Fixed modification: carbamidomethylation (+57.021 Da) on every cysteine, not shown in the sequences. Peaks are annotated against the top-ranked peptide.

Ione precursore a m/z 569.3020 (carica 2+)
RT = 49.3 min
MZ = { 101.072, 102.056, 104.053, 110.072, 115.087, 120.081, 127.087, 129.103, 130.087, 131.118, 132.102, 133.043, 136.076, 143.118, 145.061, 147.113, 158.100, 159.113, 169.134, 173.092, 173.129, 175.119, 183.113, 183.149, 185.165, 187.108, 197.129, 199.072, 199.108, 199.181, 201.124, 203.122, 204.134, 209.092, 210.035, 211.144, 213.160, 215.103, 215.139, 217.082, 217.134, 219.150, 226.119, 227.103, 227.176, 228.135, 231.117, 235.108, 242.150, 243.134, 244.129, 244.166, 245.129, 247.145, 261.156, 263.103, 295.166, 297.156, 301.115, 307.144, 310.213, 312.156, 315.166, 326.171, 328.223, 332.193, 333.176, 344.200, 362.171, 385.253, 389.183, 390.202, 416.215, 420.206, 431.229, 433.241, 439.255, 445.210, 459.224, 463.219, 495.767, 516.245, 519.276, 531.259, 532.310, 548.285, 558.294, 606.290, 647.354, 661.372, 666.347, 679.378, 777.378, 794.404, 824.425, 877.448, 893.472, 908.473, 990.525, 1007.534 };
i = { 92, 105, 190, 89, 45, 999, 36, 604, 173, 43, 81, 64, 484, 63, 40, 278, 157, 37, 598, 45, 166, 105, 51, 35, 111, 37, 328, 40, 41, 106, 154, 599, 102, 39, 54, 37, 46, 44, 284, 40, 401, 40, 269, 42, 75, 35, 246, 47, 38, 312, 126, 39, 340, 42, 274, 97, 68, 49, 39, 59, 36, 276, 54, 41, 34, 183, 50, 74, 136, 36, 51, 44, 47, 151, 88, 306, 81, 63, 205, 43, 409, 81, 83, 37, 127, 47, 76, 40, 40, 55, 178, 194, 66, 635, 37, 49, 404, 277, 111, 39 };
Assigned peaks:
mz,ion
120.08,immonium F
129.10,y1-H2O
130.09,y1-NH3
147.11,y1
217.13,a2
244.13,y2-NH3
245.13,b2
261.16,y2
312.16,int. PVD
315.17,y3-NH3
332.19,y3
344.20,b3
362.17,int. VDF
416.22,y4-NH3
431.23,a4
433.24,y4
459.22,b4
463.22,int. DFVT
495.77,y9^2
532.31,y5
558.29,int. PVDFV
606.29,b5
661.37,y6-H2O
679.38,y6
777.38,y7-NH3
794.40,y7
877.45,b8
893.47,y8
990.53,y9
Assignment: FPVDFVTANK (confidence 99%)
Molecular formula: C54H80N12O15 | Monoisotopic mass: 1136.5866 Da | Explained intensity: 48% | Bonds covered: 9 of 9 | From protein: Phosphoglycerate kinase (LOC116299999, A0A6P8IBD6) | Neutral mass: 1136.589 Da | Specificity: one end was not made by the enzyme | Residues the ladder does not order: none

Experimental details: Sample origin: Actinia fragacea. Recorded for this sample: extract: SDT buffer protein extract, trypsin digest. Cleavage enzyme: trypsin. The instrument in this experiment was Q Exactive HF; ions were fragmented by HCD.